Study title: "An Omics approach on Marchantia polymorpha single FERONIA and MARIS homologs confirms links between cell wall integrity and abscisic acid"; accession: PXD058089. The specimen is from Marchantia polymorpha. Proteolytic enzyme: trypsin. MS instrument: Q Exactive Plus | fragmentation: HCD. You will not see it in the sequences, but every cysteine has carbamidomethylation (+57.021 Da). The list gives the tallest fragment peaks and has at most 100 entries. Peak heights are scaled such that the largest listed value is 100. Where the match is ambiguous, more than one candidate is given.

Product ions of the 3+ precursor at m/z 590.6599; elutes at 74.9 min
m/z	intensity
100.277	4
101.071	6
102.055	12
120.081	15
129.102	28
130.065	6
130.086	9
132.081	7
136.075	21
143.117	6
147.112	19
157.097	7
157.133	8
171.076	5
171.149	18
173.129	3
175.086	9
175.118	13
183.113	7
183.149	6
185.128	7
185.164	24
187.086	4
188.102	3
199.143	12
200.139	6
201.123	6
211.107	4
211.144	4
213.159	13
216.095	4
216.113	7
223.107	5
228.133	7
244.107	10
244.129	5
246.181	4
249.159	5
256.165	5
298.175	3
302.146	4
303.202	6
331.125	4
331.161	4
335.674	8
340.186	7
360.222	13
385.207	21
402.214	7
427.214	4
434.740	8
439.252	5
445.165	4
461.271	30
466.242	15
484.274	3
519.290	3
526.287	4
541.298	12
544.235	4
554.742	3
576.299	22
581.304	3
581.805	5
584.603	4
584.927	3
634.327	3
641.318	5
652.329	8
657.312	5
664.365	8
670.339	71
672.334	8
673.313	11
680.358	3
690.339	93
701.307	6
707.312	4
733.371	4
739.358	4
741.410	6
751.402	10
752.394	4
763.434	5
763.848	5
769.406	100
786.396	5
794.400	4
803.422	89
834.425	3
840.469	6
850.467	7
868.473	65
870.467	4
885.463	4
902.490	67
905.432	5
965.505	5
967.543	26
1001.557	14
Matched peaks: {"y1": 147.112, "y2": 246.181, "y3": 303.202, "y4": 360.222, "y5": 461.271, "y6": 576.299, "y7": 690.339, "y8": 803.422, "y8++": 402.214, "y9": 902.490, "y10": 1001.557, "b2": 244.129, "b3": 331.161, "b5": 541.298, "b6": 670.339, "b6++": 335.674, "b7": 769.406, "b7++": 385.207, "b8": 868.473, "b8++": 434.740, "b9": 967.543, "b9++": 484.274, "y1-H2O": 129.102, "y1-NH3": 130.086, "y7-H2O": 672.334, "y7-NH3": 673.313, "y8-NH3": 786.396, "y9-NH3": 885.463, "b6-H2O": 652.329, "b7-H2O": 751.402, "b8-H2O": 850.467, "a7": 741.410, "internal-GV": 157.097, "internal-VV-CO": 171.149, "internal-PL-CO": 183.149, "internal-VI-CO": 185.164, "internal-VV": 199.143, "internal-IN-CO": 200.139, "internal-PL": 211.144, "internal-VI": 213.159, "internal-TGG": 216.095, "internal-IN": 228.133, "internal-SPL": 298.175, "internal-NDT": 331.125, "internal-PLE": 340.186, "internal-SPLE": 427.214, "internal-PLEV": 439.252, "immonium E": 102.055}
Putative peptide: KDSPLEVVVINDTGGVK (very high)
Modified residues: none; Elemental formula: C77H132N20O27; Theoretical neutral mass: 1768.9571 Da; Matched intensity: 75%; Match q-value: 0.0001; Protein's organism: Marchantia polymorpha; Order not fixed by the main ion series: K1-D2, P4-L5